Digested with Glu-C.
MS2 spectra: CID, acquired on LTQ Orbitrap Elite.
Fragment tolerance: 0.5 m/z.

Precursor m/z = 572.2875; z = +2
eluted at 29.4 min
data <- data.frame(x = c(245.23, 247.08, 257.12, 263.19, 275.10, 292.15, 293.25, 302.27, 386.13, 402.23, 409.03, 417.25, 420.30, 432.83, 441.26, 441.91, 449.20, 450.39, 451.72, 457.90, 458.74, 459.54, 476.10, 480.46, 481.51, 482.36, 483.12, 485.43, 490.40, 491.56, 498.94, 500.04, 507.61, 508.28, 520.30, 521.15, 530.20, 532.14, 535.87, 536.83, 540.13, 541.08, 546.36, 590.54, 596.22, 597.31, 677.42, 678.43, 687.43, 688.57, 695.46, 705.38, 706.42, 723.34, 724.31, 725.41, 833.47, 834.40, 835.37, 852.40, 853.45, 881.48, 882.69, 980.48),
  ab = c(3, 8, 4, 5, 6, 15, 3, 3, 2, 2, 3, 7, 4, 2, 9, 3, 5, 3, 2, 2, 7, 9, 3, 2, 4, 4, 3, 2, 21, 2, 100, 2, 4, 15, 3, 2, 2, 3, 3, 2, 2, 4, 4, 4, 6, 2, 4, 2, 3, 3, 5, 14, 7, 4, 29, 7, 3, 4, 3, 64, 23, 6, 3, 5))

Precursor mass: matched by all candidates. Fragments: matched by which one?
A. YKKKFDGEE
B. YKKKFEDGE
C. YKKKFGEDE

(C)
Matched fragment ions of the b and y series: 11 for A, 11 for B and 14 for C.

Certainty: 0.99
Annotation: 498.94 (b8++); 852.40 (y7+); 724.31 (y6+); 853.45 (y7+ iso1); 292.15 (b2+); 441.26 (b7++); 725.41 (y6+ iso1); 881.48 (b7+); 275.10 (b2-NH3+); 596.22 (y5+); 449.20 (y4+); 263.19 (y2+); 695.46 (b5+); 980.48 (y8+); 677.42 (b5-H2O+); 834.40 (y7-H2O+); 420.30 (b3+); 597.31 (y5+ iso1); 402.23 (b3-H2O+)